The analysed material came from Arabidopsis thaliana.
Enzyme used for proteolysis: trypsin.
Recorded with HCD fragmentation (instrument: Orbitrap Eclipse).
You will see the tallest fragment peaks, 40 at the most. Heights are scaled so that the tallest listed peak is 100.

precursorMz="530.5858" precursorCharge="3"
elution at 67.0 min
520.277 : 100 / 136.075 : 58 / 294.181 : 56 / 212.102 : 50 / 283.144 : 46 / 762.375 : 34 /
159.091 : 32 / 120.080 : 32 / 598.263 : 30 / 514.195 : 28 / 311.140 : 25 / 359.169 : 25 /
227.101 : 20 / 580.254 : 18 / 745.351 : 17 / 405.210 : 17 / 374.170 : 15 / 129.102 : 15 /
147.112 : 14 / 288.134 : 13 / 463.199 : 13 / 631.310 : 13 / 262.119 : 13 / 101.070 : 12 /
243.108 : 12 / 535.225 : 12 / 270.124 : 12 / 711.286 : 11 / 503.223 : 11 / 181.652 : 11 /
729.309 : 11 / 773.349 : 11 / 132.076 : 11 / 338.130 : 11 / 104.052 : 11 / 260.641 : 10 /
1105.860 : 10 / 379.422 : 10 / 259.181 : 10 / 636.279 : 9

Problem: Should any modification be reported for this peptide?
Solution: No, none.

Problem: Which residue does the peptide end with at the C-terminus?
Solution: The residue is lysine (K).

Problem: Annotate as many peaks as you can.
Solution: 147.112 = y1 +K; 294.181 = y2 +F; 520.277 = y4 +PE; 260.641 = y4++; 762.375 = y6 +NQ; 311.140 = b2 +YF; 598.263 = b4 +WT; 729.309 = b5 +M; 129.102 = y1-H2O; 405.210 = y3-H2O; 631.310 = y5-NH3; 745.351 = y6-NH3; 580.254 = b4-H2O; 711.286 = b5-H2O; 283.144 = a2; 227.101 = PE internal; 243.108 = NQ internal; 270.124 = WT-H2O internal; 288.134 = WT internal; 374.170 = PEF internal; 101.070 = imm(Q); 104.052 = imm(M); 120.080 = imm(F); 136.075 = imm(Y); 159.091 = imm(W)

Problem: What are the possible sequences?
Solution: YFWTMVNQPEFK, 99%

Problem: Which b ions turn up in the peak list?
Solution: b2, b4 and b5.

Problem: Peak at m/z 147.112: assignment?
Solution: It is y1 at m/z 147.112: the last residue (K), charge 1+.

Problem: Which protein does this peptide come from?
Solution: Probable elongation factor 1-gamma 2 (At1g57720, Q9FVT2), residues 189 to 200; it is shared, with other genes numbering 3.